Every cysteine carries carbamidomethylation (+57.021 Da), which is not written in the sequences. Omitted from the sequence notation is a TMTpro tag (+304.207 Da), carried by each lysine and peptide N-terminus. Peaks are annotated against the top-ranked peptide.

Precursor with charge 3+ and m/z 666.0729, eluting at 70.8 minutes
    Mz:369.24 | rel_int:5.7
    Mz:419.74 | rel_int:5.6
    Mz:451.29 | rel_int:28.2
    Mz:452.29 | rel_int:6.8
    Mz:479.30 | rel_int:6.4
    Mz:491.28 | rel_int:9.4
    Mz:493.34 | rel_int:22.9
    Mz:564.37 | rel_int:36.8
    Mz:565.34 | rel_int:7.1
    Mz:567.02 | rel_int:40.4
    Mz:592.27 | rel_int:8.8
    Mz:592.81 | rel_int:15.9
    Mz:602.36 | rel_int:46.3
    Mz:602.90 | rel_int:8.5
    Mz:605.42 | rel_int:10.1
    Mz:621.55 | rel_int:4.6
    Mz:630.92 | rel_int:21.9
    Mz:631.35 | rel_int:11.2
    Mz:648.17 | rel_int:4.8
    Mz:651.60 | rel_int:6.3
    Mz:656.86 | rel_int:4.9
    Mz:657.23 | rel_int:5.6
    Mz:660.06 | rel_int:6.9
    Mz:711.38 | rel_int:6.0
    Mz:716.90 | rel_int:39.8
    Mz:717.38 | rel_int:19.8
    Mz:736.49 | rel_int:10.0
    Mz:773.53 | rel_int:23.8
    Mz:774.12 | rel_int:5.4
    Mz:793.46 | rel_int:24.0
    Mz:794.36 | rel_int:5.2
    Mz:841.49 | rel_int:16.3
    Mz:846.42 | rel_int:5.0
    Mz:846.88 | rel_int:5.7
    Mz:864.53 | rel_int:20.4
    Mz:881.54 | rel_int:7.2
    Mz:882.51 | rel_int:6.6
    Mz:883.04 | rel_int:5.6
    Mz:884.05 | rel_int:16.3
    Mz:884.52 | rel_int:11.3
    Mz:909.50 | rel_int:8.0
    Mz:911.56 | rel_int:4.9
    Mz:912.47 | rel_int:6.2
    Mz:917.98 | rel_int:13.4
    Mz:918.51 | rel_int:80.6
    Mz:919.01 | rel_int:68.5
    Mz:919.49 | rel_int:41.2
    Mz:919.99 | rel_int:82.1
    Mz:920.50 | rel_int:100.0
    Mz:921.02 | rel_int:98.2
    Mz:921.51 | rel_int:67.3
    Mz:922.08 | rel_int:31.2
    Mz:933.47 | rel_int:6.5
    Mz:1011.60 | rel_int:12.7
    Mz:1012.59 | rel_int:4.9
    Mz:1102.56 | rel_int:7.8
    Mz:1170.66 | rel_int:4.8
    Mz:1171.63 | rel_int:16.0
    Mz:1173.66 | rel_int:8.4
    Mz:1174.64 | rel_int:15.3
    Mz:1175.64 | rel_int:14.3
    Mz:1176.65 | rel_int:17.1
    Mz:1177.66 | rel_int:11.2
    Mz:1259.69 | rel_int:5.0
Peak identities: 451.29 y1 +K, 564.37 y2 +L, 736.49 y4 +GD, 793.46 y5 +G, 864.53 y6 +A, 1011.60 y7 +F, 1259.69 y9 +TF, 419.74 b2 2+ +KT, 493.34 b3 2+ +F, 567.02 b4 2+ +F, 602.36 b5 2+ +A, 631.35 b6 2+ +G, 716.90 b8 2+ +GD, 773.53 b9 2+ +L, 452.29 y1 M+1, 565.34 y2 M+1, 794.36 y5 M+1, 1012.59 y7 M+1
Best match: KTFFAGGDLK (confidence 99%)
Modifications: only the fixed ones; Formula: C75[13C]21H153N15[15N]6O23; Calculated mass: 1995.1975 Da; Error: -0.3 ppm; Backbone bonds with an ion: 8 of 9; Precursor neutral mass: 1995.197 Da; Residues the ladder does not order: G7-D8

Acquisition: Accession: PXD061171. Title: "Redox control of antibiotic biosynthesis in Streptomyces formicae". The sample derives from Streptomyces formicae. Conditions of this sample: material: whole-cell biomass; medium: SFM agar; time: 5 days growth. Protease for the digest: trypsin. The fragmentation method was CID, and the measurements were made on Orbitrap Eclipse. Expect fragment mass errors of up to 0.5 m/z.